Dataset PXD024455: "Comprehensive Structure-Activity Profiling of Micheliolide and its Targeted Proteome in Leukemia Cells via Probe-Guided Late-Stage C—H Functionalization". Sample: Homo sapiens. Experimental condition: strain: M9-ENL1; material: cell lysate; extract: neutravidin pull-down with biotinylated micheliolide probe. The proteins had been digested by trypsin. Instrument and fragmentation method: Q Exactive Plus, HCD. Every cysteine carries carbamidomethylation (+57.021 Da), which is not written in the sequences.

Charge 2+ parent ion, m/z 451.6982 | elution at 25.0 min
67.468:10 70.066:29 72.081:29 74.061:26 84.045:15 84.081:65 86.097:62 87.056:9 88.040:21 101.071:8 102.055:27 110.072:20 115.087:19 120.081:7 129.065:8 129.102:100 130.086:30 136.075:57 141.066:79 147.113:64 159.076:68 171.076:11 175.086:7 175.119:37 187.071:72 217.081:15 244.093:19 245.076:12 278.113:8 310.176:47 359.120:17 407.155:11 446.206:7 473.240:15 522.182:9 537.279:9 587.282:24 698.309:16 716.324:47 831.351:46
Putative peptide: ADENYYK
ID confidence: 0.99
Modified residues: none
Precursor mass error: +0.1 ppm
Matched intensity: 69%
Bonds covered: 6 of 6
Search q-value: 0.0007
Protein match: Tyrosine-protein kinase SYK (SYK, P43405)
Location: 521-527
Observed mass: 901.382 Da
Order not shown by the fragments: none
Peak assignments:
- imm. E-H2O, 84.05
- imm. K-NH3, 84.08
- imm. N, 87.06
- imm. D, 88.04
- imm. E, 102.06
- y1-H2O, 129.10
- y1-NH3, 130.09
- imm. Y, 136.08
- y1, 147.11
- a2, 159.08
- b2, 187.07
- internal-DE-CO, 217.08
- internal-EN, 244.09
- internal-DE, 245.08
- internal-NY, 278.11
- y2, 310.18
- internal-DEN, 359.12
- internal-ENY, 407.16
- y3, 473.24
- internal-DENY, 522.18
- y4, 587.28
- y5-H2O, 698.31
- y5, 716.32
- y6, 831.35